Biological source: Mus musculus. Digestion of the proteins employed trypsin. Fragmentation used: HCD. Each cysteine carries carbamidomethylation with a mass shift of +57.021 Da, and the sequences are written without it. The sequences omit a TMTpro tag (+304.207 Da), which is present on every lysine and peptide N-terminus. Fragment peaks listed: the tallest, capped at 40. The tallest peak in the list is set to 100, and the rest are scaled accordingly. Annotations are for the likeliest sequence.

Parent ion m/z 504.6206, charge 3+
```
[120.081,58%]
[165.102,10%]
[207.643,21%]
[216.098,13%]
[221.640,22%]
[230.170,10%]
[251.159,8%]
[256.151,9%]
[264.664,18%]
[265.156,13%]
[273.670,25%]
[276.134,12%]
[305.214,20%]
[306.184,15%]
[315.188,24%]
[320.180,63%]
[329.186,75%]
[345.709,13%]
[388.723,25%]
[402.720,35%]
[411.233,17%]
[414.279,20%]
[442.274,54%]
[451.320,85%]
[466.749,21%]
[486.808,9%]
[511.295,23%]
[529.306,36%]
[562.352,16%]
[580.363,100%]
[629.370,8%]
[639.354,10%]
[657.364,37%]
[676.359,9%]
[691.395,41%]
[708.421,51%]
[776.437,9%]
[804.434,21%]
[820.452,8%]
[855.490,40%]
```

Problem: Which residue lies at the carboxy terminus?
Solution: Lysine, written K.

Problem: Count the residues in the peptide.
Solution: 7 residues.

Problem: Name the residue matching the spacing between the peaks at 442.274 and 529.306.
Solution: The interval measures 87.032 and matches serine (S), residue mass 87.032.

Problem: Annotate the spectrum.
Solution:
| m/z | ion |
|---|---|
| 580.363 | y2 |
| 451.320 | y1 |
| 329.186 | b3^2 |
| 320.180 | b3-H2O^2 |
| 120.081 | immonium F |
| 442.274 | b1 |
| 708.421 | y3 |
| 691.395 | y3-NH3 |
| 855.490 | y4 |
| 657.364 | b3 |
| 529.306 | b2 |
| 402.720 | b4^2 |
| 511.295 | b2-H2O |
| 221.640 | b1^2 |
| 466.749 | b5^2 |
| 804.434 | b4 |
| 305.214 | tag ion |
| 414.279 | a1 |
| 562.352 | y2-H2O |
| 216.098 | internal-SQ |
| 265.156 | b2^2 |
| 345.709 | y3-H2O^2 |
| 276.134 | internal-QF |
| 639.354 | b3-H2O |
| 256.151 | b2-H2O^2 |
| 776.437 | a4 |
| 629.370 | a3 |

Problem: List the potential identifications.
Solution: HSQFQEK
Match confidence: 99%

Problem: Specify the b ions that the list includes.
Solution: b1, b2, b3, b4 and b5.

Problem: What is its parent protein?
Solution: SEC23-interacting protein (Sec23ip, Q6NZC7), residues 613 to 619.